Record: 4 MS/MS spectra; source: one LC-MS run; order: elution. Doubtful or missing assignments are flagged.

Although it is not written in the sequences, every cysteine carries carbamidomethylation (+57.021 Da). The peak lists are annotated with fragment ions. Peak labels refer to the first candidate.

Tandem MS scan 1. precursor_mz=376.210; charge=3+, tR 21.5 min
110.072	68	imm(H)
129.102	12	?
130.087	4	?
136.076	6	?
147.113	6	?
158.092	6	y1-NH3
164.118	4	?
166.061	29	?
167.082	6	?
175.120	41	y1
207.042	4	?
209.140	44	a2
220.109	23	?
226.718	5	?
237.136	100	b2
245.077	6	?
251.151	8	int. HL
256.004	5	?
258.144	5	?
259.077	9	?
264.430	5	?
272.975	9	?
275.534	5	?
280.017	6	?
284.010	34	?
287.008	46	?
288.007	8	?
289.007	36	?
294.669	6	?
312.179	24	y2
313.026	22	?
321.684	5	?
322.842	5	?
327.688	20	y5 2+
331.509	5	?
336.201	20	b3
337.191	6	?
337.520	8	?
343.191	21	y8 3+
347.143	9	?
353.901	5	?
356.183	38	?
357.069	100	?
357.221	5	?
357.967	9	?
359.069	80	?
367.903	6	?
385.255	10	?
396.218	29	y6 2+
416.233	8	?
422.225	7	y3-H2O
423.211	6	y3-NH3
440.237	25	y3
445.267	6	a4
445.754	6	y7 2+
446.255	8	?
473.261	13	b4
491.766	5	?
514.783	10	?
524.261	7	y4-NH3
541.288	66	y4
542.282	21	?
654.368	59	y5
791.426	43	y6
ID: VHVHLTQHR (confidence 0.90)
Share of listed intensity explained: 49%; Bonds covered: 8 of 8

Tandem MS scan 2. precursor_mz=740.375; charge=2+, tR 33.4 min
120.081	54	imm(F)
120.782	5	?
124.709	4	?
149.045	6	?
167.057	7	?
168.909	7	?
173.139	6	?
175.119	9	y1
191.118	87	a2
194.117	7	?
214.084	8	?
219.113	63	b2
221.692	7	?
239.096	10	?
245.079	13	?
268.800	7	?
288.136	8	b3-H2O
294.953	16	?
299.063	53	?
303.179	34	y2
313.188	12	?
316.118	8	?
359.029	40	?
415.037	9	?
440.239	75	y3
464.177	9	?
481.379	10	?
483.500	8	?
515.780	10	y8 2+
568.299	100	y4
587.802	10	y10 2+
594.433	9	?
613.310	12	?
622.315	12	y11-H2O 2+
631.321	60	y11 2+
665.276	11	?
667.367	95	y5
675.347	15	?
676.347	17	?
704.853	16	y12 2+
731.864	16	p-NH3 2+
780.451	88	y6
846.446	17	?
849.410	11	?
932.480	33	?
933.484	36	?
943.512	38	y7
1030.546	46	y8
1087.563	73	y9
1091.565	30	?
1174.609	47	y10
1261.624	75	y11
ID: AFSSGSYLVQHQR (confidence 0.99)
Share of listed intensity explained: 69%; Bonds covered: 12 of 12

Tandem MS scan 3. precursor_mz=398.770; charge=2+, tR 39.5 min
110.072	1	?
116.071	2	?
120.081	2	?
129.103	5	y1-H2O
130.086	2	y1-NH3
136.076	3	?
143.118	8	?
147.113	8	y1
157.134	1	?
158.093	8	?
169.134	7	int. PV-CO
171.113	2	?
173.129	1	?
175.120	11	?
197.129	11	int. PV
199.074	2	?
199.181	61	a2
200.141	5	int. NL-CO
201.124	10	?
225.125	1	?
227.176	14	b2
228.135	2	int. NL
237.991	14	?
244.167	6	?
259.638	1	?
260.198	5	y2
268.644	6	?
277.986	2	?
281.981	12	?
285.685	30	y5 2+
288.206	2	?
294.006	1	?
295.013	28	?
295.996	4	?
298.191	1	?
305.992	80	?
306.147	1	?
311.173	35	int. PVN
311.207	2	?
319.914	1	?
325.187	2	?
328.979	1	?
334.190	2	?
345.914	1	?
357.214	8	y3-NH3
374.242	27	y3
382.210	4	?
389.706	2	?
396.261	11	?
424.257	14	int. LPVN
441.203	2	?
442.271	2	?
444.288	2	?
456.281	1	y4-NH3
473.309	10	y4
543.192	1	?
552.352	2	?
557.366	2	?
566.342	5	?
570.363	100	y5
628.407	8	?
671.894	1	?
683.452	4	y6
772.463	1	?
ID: ILPVNLK (confidence 0.70); else ILPVGGIK (confidence 0.25)
Different peptides fit this precursor.

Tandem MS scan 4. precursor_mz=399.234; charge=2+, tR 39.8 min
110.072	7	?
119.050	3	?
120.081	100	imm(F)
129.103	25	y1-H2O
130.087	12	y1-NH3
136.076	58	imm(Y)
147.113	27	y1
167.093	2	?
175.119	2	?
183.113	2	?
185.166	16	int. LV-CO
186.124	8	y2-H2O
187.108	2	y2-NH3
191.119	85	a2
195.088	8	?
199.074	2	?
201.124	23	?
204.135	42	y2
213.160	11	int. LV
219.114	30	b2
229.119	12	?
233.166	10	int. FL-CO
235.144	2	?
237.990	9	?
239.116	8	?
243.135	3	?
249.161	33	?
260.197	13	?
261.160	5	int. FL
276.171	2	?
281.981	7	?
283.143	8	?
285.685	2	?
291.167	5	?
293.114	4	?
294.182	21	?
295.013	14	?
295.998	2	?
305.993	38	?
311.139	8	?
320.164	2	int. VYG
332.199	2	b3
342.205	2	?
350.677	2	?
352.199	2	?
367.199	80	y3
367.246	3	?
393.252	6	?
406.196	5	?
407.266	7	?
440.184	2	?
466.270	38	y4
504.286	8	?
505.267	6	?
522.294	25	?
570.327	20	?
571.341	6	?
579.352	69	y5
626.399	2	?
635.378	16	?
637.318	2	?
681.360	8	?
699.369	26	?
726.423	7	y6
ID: AFLVYGK (confidence 0.99)
Share of listed intensity explained: 62%; Bonds covered: 6 of 6

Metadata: Sample origin: Homo sapiens. Protein digestion was performed with trypsin. Peptides were fragmented with HCD.